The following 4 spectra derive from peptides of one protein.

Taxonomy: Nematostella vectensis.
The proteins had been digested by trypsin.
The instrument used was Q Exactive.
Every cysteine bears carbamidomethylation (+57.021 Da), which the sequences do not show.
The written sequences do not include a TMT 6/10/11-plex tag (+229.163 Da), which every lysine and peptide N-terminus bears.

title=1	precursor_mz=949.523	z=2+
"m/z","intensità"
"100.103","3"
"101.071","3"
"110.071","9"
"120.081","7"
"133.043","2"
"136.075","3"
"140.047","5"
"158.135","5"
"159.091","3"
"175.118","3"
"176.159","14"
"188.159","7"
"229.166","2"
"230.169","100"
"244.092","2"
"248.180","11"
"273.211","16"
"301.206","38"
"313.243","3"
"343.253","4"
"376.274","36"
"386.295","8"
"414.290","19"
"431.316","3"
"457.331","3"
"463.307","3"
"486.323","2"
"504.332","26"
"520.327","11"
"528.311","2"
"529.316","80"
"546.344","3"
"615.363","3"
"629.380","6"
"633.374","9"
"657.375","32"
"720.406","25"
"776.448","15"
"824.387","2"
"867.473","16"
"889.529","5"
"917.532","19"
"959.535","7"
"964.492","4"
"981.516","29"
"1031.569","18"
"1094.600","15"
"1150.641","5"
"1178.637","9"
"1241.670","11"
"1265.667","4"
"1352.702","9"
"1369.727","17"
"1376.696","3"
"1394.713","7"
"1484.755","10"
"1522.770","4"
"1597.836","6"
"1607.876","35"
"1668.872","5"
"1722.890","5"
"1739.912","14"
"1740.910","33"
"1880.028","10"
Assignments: tag ion (230.169), b3 (529.316), b1 (301.206), y1 (376.274), b4 (657.375), y6 (981.516), y2 (504.332), y4 (720.406), b2 (414.290), b6 (917.532), b7 (1031.569), y9 (1369.727), y5 (867.473), a1 (273.211), y7 (1094.600), y8 (1241.670), y10 (1484.755), y3 (633.374), y9-NH3 (1352.702), b8 (1178.637), a2 (386.295), imm(F) (120.081), b10 (1394.713), y11 (1597.836), a4 (629.380), a6 (889.529), a8 (1150.641), b11 (1522.770), b9 (1265.667), y6-NH3 (964.492), imm(Q) (101.071), y3-H2O (615.363), b10-H2O (1376.696), y2-H2O (486.323), internal DQ (244.092)
Best candidate: ALDQFINFSEQK (confident)

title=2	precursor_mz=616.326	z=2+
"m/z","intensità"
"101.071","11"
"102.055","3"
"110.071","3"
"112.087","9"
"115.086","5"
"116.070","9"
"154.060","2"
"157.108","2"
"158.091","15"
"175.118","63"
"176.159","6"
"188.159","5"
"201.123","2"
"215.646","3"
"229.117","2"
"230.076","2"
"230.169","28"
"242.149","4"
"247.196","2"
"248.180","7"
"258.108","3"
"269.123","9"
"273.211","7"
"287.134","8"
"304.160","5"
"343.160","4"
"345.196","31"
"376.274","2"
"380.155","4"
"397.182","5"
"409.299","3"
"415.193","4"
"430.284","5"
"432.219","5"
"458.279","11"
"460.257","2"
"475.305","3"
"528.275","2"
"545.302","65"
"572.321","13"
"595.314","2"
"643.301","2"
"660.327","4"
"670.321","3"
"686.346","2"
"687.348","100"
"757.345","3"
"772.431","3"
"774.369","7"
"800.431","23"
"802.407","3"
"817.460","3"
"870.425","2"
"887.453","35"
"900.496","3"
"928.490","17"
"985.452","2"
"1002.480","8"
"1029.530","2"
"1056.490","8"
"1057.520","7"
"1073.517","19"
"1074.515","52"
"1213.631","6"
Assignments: b4 (687.348), y4 (545.302), y1 (175.118), y7 (887.453), b1 (345.196), tag ion (230.169), b5 (800.431), b6 (928.490), y1-NH3 (158.091), b3 (572.321), imm(Q) (101.071), b2 (458.279), imm(R-NH3) (112.087), y2-NH3 (287.134), y6 (774.369), y2 (304.160), a2 (430.284), y3 (432.219), internal IND (343.160), y5 (660.327), y3-NH3 (415.193), internal LQ (242.149), imm(E) (102.055), a6 (900.496), b4-NH3 (670.321), y6-NH3 (757.345), internal QE (258.108), y5-NH3 (643.301), y4-NH3 (528.275), y1-H2O (157.108), internal ND (230.076), internal DL-CO (201.123), internal DL (229.117), y7-NH3 (870.425)
Best candidate: DINDLQER (confident)

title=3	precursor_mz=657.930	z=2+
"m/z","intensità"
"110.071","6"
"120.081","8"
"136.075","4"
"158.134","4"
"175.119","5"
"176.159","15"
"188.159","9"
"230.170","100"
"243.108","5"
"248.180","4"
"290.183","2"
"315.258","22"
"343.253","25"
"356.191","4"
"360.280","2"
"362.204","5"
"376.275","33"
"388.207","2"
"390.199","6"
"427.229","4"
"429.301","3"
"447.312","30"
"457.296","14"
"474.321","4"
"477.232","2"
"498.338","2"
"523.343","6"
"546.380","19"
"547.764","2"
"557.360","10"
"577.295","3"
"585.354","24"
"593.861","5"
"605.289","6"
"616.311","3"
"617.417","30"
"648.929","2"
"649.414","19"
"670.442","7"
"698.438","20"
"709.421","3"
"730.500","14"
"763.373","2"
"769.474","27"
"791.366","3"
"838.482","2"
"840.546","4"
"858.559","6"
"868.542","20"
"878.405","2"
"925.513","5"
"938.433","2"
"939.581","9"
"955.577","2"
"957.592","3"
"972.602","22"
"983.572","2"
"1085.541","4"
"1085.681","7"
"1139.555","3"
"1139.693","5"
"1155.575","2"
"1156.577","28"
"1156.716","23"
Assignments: tag ion (230.170), y1 (376.275), y2 (447.312), y4 (617.417), b5 (769.474), b1 (343.253), b3 (585.354), a1 (315.258), y7 (972.602), b4 (698.438), b6 (868.542), p-NH3²⁺ (649.414), y3 (546.380), y5 (730.500), b2 (457.296), a3 (557.360), b7 (939.581), a4 (670.442), y6 (858.559), internal NQ (243.108), internal NQL (356.191), a6 (840.546), internal NQLA (427.229), a2 (429.301), y7-NH3 (955.577)
Best candidate: INQLAVAK (confident)

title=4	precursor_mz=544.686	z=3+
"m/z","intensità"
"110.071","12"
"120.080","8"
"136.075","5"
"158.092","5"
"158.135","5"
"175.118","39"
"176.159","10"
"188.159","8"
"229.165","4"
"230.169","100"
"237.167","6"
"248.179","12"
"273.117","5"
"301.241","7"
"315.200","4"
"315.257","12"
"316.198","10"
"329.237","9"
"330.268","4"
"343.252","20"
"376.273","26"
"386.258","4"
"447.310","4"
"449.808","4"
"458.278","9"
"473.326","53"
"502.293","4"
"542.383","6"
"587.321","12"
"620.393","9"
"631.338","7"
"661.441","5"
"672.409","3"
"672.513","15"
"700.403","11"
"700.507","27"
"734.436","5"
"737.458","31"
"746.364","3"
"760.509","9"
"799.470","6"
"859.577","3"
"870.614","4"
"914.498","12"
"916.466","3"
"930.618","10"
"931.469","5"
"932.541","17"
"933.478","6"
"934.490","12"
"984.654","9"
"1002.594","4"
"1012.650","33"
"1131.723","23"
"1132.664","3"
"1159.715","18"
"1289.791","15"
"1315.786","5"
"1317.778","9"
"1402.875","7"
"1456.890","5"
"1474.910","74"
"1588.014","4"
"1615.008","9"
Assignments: tag ion (230.169), y2 (473.326), b5 (1012.650), b2 (700.507), y1 (376.273), a6 (1131.723), b1 (343.252), b6 (1159.715), y6 (932.541), a2 (672.513), y7 (1289.791), a1 (315.257), a5 (984.654), y3 (620.393), imm(F) (120.080), y2²⁺ (237.167), y4 (734.436), b4²⁺ (449.808)
Best candidate: IKPTNFPK (confident)

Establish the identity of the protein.
Structural maintenance of chromosomes protein 3 (NEMVEDRAFT_v1g50013, A7SQ80).

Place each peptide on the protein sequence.
INQLAVAK (140-147), IKPTNFPK (576-583), DINDLQER (783-790), ALDQFINFSEQK (941-952).

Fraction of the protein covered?
The peptides cover 36 of the 1073 residues, i.e. 3%.